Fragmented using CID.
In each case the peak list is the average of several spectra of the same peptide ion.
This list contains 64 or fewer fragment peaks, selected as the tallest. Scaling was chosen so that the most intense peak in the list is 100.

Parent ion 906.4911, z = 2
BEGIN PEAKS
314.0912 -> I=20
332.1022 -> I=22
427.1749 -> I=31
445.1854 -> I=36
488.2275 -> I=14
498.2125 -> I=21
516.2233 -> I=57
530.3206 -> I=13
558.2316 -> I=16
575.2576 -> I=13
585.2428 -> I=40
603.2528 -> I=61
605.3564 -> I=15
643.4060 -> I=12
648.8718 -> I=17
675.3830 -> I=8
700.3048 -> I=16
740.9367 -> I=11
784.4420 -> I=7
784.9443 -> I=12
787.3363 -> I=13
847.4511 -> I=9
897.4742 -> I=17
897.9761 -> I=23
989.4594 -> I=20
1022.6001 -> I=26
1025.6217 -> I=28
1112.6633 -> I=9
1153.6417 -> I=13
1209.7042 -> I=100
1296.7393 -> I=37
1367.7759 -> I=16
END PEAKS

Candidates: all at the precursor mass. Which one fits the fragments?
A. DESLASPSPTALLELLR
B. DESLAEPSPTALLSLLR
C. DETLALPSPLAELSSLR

Option A: DESLASPSPTALLELLR. Matched fragment ions of the b and y series: 17 for A, 8 for B and 1 for C.

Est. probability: 99%
Annotation: 314.0912 [b3-H2O]; 332.1022 [b3]; 427.1749 [b4-H2O]; 445.1854 [b4]; 488.2275 [a5]; 498.2125 [b5-H2O]; 516.2233 [b5]; 530.3206 [y4]; 575.2576 [a6]; 585.2428 [b6-H2O]; 603.2528 [b6]; 605.3564 [y11²⁺]; 643.4060 [y5]; 648.8718 [y12²⁺]; 675.3830 [y13-H2O²⁺]; 700.3048 [b7]; 740.9367 [y14²⁺]; 784.4420 [y15²⁺]; 784.9443 [y15²⁺ M+1]; 787.3363 [b8]; 897.4742 [p-H2O²⁺]; 897.9761 [p-NH3²⁺]; 1025.6217 [y9]; 1112.6633 [y10]; 1209.7042 [y11]; 1296.7393 [y12]; 1367.7759 [y13]